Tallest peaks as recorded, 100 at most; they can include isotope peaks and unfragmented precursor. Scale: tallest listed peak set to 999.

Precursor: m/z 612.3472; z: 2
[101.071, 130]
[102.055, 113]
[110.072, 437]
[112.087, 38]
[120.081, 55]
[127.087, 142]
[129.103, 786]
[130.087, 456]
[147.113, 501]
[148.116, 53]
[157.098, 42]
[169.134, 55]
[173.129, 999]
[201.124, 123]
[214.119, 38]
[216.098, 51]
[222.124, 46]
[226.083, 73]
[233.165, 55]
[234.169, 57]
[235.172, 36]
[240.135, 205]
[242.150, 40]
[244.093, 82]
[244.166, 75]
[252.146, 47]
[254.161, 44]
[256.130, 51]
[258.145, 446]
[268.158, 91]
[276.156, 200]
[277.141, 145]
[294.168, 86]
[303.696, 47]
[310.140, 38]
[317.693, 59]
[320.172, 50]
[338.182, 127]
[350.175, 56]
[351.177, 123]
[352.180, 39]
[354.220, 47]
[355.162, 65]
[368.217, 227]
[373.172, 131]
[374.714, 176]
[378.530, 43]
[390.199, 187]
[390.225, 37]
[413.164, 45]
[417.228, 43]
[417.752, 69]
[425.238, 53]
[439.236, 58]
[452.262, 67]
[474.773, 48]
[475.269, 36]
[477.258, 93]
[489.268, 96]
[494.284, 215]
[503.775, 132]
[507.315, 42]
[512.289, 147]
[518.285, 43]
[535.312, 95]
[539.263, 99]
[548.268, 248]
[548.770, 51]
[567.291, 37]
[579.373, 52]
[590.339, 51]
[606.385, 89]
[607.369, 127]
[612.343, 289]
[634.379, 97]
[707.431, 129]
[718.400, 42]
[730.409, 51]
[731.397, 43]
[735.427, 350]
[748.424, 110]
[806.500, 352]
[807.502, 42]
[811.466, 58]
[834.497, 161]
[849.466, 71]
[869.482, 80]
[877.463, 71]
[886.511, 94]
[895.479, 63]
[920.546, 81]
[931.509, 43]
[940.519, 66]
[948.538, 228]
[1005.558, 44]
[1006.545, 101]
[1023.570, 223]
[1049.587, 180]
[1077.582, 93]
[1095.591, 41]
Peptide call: TVHRIQVNEK (prob. 99%)
Modified residues: none; Calculated monoisotopic mass: 1222.6782 Da; Matched intensity: 73%; Cleavages seen: 8 of 9
Matched peaks: {"147.11": "y1", "276.16": "y2", "390.20": "y3", "489.27": "y4", "730.41": "y6", "886.51": "y7", "1023.57": "y8", "512.29": "y8 2+", "201.12": "b2", "338.18": "b3", "494.28": "b4", "607.37": "b5", "735.43": "b6", "368.22": "b6 2+", "834.50": "b7", "417.75": "b7 2+", "948.54": "b8", "474.77": "b8 2+", "1077.58": "b9", "129.10": "y1-H2O", "130.09": "y1-NH3", "258.15": "y2-H2O", "373.17": "y3-NH3", "869.48": "y7-NH3", "1005.56": "y8-H2O", "1006.55": "y8-NH3", "503.78": "y8-NH3 2+", "320.17": "b3-H2O", "477.26": "b4-NH3", "590.34": "b5-NH3", "718.40": "b6-NH3", "931.51": "b8-NH3", "173.13": "a2", "579.37": "a5", "707.43": "a6", "806.50": "a7", "920.55": "a8", "1049.59": "a9", "612.34": "prec 2+", "214.12": "int. VN", "216.10": "int. NE-CO", "226.08": "int. NE-H2O", "242.15": "int. IQ", "244.09": "int. NE", "294.17": "int. HR", "535.31": "int. HRIQ", "101.07": "immonium Q", "102.06": "immonium E", "110.07": "immonium H", "112.09": "immonium R-NH3", "148.12": "y1 isotope", "807.50": "a7 isotope"}

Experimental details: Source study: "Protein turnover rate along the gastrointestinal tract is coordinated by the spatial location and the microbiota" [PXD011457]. Species of origin: Mus musculus. Sample conditions: fraction: SAX fraction pH 11. Proteolysis: trypsin. The peptide ions were fragmented by HCD.